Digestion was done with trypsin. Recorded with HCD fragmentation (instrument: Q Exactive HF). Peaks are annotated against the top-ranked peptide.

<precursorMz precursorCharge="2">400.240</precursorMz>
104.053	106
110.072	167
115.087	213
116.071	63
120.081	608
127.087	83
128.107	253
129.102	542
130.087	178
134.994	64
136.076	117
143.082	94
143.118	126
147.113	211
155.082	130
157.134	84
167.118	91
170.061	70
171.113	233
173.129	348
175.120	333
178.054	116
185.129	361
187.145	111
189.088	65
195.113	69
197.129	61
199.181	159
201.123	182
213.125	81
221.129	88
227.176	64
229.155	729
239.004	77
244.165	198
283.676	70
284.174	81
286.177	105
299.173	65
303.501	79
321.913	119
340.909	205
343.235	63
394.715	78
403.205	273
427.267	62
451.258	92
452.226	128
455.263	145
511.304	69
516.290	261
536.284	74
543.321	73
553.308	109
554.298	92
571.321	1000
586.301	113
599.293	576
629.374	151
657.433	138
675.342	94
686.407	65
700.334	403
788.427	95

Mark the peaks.
mz,ion
229.155,y2
286.177,y3
543.321,y6
427.267,b4
571.321,b6
553.308,b6-H2O
554.298,b6-NH3

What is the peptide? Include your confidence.
#1 KQGISGPL - good, 95%

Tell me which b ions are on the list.
b4 and b6.

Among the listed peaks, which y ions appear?
y2, y3 and y6.